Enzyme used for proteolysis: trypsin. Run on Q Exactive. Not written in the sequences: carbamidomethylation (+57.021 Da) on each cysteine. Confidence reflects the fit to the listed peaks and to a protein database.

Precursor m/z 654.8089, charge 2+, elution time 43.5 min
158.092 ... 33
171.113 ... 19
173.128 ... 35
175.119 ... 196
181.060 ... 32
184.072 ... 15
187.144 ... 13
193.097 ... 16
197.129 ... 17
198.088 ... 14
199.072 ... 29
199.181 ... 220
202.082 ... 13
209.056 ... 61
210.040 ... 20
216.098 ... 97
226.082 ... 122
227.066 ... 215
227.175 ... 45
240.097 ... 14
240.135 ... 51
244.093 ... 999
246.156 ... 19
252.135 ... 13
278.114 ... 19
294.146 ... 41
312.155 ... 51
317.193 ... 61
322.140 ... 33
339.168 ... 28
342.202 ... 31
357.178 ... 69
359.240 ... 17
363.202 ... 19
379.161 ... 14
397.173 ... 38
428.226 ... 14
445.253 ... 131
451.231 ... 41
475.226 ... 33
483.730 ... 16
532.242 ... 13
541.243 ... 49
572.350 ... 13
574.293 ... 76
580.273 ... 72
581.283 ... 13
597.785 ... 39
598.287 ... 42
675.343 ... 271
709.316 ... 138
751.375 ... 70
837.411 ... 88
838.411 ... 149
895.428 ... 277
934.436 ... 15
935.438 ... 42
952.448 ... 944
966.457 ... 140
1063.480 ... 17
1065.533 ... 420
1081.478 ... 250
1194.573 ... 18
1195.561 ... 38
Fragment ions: 244.093 -> b2, 952.448 -> y9, 1065.533 -> y10, 895.428 -> y8, 675.343 -> y6, 227.066 -> b2-NH3, 175.119 -> y1, 838.411 -> y7, 445.253 -> y4, 226.082 -> b2-H2O, 216.098 -> a2, 574.293 -> y5, 357.178 -> b3, 317.193 -> y3, 397.173 -> b4-NH3, 322.140 -> int. GYT, 158.092 -> y1-NH3, 339.168 -> b3-H2O, 171.113 -> int. LG, 278.114 -> int. GGY, 246.156 -> y2, 934.436 -> y9-H2O, 428.226 -> y4-NH3, 379.161 -> int. GGYT
Peptide candidates:
1. DQLGGYTEQAAR | 99%
Formula: C54H85N17O21 | Calculated monoisotopic mass: 1307.6106 Da | Error: -5.6 ppm | Explained intensity: 69% | Bonds covered: 10 of 11 | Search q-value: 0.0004 | Measured neutral mass: 1307.603 Da